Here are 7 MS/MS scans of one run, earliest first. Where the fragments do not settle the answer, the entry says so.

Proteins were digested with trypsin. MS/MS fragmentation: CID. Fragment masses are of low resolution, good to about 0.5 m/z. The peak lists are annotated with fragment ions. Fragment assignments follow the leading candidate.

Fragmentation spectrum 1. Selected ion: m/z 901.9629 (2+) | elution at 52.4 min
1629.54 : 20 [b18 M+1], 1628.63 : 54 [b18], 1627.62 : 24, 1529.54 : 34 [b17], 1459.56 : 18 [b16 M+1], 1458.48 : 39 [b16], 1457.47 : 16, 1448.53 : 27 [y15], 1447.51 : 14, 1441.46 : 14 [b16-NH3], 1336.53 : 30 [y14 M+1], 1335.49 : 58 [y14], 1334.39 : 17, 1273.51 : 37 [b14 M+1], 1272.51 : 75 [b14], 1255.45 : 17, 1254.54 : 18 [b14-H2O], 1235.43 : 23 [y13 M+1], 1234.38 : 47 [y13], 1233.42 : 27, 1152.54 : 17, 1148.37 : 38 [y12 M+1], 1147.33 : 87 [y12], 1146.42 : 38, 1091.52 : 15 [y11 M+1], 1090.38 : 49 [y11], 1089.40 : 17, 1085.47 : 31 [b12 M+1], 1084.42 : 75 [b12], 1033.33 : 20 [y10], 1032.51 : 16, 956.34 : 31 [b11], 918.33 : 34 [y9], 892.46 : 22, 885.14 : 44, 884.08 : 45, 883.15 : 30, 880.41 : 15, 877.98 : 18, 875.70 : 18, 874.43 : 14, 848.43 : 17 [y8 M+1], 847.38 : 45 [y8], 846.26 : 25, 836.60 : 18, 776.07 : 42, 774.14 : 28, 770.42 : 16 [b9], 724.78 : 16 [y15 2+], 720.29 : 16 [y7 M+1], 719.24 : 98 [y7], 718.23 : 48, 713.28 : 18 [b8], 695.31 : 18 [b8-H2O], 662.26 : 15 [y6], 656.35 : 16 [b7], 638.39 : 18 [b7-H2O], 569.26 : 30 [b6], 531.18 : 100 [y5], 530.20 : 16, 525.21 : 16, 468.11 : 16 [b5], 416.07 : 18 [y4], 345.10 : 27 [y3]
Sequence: AIAVLTSGGDAQGMN[Deamidated]AAVR (75%); AIAVLTSGGDAQ[Deamidated]GMNAAVR (10%); none of these (15%)
The fragments leave the site open.

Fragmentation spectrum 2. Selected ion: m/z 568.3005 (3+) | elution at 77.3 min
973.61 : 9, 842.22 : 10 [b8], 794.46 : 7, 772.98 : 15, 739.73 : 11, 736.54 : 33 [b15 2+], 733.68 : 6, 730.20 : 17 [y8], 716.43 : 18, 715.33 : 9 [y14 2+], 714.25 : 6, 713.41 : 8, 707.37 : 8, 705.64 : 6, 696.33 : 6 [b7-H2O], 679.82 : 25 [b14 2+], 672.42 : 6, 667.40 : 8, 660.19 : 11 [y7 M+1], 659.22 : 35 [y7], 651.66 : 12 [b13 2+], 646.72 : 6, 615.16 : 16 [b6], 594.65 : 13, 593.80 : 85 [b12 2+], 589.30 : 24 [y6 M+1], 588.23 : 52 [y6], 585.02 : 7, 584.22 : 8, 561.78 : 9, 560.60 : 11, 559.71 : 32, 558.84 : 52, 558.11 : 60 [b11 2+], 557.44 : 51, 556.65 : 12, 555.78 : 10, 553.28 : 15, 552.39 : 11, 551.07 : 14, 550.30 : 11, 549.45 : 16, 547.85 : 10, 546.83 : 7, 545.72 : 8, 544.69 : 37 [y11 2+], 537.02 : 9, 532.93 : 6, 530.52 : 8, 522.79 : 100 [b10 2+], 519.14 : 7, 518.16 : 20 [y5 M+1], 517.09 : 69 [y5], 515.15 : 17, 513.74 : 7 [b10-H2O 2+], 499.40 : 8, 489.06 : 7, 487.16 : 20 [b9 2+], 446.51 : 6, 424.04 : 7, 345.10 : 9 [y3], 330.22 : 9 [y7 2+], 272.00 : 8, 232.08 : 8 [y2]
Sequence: TATEIVVQMAAAN[Deamidated]GIGR (98%)
Calculated monoisotopic mass: 1701.8720 Da

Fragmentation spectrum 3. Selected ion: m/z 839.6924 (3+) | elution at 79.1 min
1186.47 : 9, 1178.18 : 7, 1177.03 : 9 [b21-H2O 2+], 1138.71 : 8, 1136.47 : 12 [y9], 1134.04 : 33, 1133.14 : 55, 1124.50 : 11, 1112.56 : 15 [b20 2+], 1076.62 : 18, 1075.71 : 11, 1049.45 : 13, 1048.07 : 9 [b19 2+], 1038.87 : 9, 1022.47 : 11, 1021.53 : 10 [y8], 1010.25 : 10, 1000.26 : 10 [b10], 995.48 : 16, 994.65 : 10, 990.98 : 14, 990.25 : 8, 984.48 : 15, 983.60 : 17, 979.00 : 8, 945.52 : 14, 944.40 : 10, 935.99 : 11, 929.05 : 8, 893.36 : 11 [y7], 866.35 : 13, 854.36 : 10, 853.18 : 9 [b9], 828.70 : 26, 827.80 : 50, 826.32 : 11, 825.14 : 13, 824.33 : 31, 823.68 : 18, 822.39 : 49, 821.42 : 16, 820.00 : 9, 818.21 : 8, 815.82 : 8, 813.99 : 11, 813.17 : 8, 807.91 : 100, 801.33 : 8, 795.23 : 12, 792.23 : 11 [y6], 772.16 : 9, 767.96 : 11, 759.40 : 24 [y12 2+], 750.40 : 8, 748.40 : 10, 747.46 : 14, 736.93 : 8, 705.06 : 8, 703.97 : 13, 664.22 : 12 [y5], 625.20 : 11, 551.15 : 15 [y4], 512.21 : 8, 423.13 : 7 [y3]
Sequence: AGAEGS[Phospho]SNVFSM[Oxidation]FDQTQIQEFK (40%); AGAEGSS[Phospho]NVFSM[Oxidation]FDQTQIQEFK (40%); none of these (20%)
The fragments leave the site open.

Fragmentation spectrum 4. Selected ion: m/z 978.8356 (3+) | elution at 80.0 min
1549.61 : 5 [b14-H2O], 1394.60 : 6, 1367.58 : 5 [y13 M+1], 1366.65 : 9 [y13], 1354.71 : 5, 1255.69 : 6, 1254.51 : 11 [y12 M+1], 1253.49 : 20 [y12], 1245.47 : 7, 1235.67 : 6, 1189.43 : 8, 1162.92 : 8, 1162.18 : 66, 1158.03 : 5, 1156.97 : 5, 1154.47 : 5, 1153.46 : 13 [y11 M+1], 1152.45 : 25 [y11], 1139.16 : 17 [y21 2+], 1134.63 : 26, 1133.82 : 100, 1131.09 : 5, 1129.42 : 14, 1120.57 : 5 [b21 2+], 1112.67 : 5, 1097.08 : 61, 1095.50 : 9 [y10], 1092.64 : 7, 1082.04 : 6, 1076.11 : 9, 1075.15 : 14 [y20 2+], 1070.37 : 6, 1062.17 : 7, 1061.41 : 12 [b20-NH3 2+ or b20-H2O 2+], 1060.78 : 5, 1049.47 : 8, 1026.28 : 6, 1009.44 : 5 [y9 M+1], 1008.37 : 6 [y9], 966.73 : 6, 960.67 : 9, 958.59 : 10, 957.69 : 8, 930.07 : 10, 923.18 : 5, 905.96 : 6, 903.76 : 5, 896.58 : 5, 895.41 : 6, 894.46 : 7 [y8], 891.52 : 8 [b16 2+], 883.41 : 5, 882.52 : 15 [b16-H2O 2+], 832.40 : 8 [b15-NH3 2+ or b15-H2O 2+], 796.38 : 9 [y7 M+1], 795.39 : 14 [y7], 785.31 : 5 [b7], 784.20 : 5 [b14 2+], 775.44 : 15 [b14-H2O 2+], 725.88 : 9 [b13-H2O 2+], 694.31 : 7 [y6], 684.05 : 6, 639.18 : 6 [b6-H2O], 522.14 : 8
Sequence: EPPSFVQKPDPMDVLTGSNVTFTSIVK as its M+1 isotope (90%)
Calculated monoisotopic mass: 2932.4892 Da

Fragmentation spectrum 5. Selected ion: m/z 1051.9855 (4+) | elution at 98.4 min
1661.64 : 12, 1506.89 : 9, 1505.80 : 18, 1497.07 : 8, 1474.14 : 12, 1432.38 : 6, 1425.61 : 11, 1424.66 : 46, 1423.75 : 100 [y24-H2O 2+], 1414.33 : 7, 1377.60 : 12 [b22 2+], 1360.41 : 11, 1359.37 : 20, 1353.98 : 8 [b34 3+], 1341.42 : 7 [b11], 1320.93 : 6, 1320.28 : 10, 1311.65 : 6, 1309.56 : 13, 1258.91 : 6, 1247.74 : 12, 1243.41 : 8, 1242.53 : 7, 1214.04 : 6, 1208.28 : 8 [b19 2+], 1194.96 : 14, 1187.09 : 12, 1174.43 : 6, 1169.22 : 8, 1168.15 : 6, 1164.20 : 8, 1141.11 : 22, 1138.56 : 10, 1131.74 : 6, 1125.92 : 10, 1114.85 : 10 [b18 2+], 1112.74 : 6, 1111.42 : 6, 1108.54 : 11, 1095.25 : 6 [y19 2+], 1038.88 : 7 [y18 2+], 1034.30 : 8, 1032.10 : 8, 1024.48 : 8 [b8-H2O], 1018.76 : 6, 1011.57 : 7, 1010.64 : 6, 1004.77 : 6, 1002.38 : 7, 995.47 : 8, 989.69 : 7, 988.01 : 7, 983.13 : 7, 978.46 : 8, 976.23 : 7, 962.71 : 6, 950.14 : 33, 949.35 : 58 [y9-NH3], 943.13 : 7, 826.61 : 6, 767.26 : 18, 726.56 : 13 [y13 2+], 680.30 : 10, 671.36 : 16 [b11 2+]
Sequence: YWTYHGSFTTPPC[Carbamidomethyl]EEC[Carbamidomethyl]IVWLLLKEPMTVSSDQMAK (25%); none of these (75%)

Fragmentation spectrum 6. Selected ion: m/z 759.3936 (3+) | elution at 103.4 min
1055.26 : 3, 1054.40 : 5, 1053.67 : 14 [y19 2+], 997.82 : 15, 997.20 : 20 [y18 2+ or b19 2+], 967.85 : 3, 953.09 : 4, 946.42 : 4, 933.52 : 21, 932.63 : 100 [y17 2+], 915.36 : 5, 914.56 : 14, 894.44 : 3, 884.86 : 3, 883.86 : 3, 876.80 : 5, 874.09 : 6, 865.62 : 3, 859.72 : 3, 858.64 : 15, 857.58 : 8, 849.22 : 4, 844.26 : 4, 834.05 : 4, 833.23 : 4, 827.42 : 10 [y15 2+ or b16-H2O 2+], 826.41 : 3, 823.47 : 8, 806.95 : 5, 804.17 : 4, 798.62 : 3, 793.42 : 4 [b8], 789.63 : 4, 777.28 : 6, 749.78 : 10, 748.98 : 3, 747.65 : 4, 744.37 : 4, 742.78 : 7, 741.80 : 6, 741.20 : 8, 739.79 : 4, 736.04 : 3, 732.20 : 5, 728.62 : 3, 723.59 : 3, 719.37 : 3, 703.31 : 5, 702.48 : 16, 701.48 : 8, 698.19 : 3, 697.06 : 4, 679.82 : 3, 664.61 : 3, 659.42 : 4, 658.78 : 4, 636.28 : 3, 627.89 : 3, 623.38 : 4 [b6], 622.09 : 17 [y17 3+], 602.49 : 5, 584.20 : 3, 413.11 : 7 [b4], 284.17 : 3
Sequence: GLLEPLGLACTFIDDISAYHK (90%)
Calculated monoisotopic mass: 2275.1559 Da

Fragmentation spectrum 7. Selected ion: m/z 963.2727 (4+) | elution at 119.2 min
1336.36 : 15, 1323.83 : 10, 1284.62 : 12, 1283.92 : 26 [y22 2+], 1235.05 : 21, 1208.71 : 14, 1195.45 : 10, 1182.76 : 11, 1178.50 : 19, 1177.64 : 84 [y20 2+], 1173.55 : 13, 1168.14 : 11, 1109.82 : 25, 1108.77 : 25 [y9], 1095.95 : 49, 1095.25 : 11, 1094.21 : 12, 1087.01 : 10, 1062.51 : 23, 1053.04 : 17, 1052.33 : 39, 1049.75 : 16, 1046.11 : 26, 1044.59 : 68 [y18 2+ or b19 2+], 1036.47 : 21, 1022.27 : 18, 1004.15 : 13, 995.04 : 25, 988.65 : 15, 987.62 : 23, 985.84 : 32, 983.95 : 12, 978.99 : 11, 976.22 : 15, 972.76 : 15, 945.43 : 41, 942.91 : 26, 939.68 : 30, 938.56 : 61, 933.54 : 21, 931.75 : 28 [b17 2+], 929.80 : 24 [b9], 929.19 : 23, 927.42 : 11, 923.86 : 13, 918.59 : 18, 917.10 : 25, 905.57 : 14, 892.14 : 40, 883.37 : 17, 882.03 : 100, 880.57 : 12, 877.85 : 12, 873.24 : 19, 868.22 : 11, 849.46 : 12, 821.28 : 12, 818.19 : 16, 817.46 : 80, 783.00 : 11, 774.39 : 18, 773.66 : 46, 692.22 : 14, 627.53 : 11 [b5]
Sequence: LDRLEASSGILEVLYCVLIESPEVLNIIQENHIK (90%)
Calculated monoisotopic mass: 3849.0598 Da